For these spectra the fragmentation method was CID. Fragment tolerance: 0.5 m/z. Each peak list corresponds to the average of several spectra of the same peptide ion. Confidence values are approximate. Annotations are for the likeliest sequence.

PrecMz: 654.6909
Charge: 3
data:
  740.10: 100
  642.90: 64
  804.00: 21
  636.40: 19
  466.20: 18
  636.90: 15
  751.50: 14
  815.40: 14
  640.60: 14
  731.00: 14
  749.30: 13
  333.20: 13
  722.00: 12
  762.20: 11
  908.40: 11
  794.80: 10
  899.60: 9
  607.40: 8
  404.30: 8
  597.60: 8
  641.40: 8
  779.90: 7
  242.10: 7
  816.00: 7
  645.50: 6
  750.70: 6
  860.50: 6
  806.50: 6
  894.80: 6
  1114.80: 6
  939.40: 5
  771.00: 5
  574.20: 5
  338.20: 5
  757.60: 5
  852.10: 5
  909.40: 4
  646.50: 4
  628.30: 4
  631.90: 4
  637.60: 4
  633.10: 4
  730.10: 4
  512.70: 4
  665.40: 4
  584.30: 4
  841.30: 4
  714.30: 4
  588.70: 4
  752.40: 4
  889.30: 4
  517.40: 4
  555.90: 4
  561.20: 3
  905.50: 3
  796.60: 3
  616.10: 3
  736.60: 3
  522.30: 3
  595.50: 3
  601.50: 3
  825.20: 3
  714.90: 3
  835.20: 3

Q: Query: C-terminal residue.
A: Lysine [K].

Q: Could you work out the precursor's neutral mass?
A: Neutral mass = 3 × (m/z − 1.00728) = 1961.051 Da.

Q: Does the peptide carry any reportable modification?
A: No.

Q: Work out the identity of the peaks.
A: 740.10 [y13++] | 804.00 [y14++] | 466.20 [b4-H2O] | 751.50 [y6] | 815.40 [b15++] | 731.00 [y13-H2O++] | 333.20 [y2] | 908.40 [b16++ or y16-H2O++] | 899.60 [b16-H2O++] | 404.30 [y3] | 860.50 [y15++] | 939.40 [y8] | 665.40 [b6-NH3] | 752.40 [y6 M+1] | 517.40 [y4] | 555.90 [b10++]

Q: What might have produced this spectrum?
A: EIIQPTIVESTSFLAWK
Assignment confidence: 0.99

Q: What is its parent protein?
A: Methylenetetrahydrofolate reductase 1 (met9, Q10258), residues 517 to 533.